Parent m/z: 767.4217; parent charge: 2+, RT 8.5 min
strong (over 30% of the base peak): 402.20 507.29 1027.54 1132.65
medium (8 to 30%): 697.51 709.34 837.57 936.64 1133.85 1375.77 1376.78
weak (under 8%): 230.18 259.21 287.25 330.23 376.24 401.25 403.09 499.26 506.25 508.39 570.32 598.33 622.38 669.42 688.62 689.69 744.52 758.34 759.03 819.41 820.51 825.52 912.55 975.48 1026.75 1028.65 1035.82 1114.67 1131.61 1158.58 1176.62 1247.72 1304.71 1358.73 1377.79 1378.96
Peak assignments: 376.24 = y1, 507.29 = y2, 622.38 = y3, 709.34 = y4, 837.57 = y5, 936.64 = y6, 1132.65 = y8, 287.25 = b1, 402.20 = b2, 499.26 = b3, 598.33 = b4, 697.51 = b5, 825.52 = b6, 912.55 = b7, 1027.54 = b8, 1158.58 = b9, 819.41 = y5-H2O, 820.51 = y5-NH3, 1114.67 = y8-H2O, 259.21 = a1, 570.32 = a4, 669.42 = a5, 758.34 = prec-H2O++, 403.09 = b2 M+1, 508.39 = y2 M+1, 1028.65 = b8 M+1
Sequence: [TMT6plex]-GDPVVQSDMK[TMT6plex]
ID confidence: firm
Lower-ranked matches: none
Monoisotopic mass: 1532.8274 Da; Mass error: +0.9 ppm; Cleavages seen: 9 of 9; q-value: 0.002; Protein's organism: Homo sapiens; Observed mass: 1532.829 Da; Specificity: one end was not made by the enzyme; Order not shown by the fragments: none

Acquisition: Material from Homo sapiens was analysed. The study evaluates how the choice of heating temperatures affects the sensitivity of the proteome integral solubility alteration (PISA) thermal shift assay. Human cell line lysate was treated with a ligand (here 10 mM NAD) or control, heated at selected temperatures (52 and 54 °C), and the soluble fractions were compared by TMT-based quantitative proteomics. Lysates reduced (TCEP), alkylated (iodoacetamide), SP3 on-bead Lys-C/trypsin digestion, TMT labelling, pooling, high-pH reversed-phase fractionation into 24 fractions; LC-MS/MS with FAIMS on Orbitrap Fusion. The sample: material: cell line lysate. The peptides result from digestion with trypsin. Fragmentation by CID; spectra measured on Orbitrap Fusion. Expect fragment mass errors of up to 0.5 m/z.